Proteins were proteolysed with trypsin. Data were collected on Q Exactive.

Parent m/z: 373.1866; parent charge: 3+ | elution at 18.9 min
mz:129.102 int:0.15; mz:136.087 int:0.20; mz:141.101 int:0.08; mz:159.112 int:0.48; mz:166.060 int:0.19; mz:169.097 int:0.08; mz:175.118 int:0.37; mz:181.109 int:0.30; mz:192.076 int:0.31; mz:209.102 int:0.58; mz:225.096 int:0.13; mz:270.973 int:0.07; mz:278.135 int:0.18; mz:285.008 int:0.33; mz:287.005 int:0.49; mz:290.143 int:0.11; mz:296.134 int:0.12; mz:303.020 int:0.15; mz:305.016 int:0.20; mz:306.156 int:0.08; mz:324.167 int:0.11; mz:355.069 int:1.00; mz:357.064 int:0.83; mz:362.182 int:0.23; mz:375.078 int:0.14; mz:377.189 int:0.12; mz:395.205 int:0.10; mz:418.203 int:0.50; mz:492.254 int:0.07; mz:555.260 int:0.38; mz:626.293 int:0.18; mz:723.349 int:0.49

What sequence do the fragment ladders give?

Precursor neutral mass is 1116.538 Da (m/z 373.1866, charge state 3+).

The y series goes from the C-terminus, and its starting value is water plus a proton (19.018):
y1 175.118: +156.100 = R
y2 290.143: +115.025 = D
y3 418.203: +128.060 = Q
y4 555.260: +137.057 = H
y5 626.293: +71.033 = A
y6 723.349: +97.056 = P
Delta (MH+ - last y): 394.20 = a gap of unknown composition

Reading from the N-terminal end, the b series starts at a proton (1.007):
b2 209.102: +208.095 = possibly A + H
b3 296.134: +87.032 = S
b4 395.205: +99.071 = V
b5 492.254: +97.049 = P

Partial sequence: <208.095>SVPAHQDR.

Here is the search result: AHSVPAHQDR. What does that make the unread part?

208.095: AH, 208.096 by calculation
The whole peptide comes to 1116.542 Da, against 1116.538 measured.

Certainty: firm, 99%
Peaks accounted for: 175.118 y1 | 290.143 y2 | 418.203 y3 | 555.260 y4 | 278.135 y4 2+ | 626.293 y5 | 723.349 y6 | 362.182 y6 2+ | 209.102 b2 | 296.134 b3 | 395.205 b4 | 492.254 b5 | 377.189 b4-H2O | 181.109 a2 | 141.101 int(PA-CO) | 169.097 int(PA) | 225.096 int(HS) | 306.156 int(PAH) | 324.167 int(HSV)